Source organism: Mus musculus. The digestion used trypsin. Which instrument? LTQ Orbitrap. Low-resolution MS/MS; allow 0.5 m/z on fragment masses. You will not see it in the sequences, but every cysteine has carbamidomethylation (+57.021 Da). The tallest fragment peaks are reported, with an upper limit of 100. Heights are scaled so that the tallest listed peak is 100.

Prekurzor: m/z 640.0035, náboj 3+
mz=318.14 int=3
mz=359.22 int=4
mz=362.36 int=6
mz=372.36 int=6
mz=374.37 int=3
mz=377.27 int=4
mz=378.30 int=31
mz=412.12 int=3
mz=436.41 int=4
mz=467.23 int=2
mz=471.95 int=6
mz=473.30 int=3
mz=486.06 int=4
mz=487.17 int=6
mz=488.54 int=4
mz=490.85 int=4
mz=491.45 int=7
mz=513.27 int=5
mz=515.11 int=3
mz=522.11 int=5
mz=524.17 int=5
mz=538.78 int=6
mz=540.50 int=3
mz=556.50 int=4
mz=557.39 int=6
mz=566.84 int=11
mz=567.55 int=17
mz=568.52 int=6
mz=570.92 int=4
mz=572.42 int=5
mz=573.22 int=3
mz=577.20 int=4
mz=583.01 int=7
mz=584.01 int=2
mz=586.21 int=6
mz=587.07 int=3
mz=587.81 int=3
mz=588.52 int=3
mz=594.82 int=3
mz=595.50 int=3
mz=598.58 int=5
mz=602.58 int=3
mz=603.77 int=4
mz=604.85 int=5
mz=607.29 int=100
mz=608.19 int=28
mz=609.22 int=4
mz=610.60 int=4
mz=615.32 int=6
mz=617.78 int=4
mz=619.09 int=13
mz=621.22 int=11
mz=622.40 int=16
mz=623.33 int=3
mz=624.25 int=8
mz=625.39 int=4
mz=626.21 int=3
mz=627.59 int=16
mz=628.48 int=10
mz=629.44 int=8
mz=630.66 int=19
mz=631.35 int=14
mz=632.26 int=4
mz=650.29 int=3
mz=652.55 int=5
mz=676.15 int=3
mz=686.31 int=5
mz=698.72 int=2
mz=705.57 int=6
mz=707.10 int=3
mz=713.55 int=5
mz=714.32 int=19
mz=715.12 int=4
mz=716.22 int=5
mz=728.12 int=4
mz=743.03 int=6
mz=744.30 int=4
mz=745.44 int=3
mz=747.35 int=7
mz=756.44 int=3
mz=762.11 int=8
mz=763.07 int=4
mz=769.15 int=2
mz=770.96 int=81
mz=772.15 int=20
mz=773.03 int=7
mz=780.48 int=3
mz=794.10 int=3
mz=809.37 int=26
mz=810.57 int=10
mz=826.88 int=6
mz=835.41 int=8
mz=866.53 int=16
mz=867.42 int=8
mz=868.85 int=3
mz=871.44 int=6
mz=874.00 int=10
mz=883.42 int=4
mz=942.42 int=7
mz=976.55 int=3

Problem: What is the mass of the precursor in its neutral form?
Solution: 1916.989 Da [(m/z − 1.00728) × 3].

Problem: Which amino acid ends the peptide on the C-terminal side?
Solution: K, that is, lysine.

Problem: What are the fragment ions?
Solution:
* 378.30 = y3
* 747.35 = y6
* 976.55 = y8
* 359.22 = b3
* 487.17 = b4
* 615.32 = b5
* 871.44 = b7
* 942.42 = b8
* 714.32 = b12++
* 770.96 = b13++
* 835.41 = y14-H2O++

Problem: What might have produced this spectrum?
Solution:
1. VMQQQQQATQQQLPQK(+6) (99%)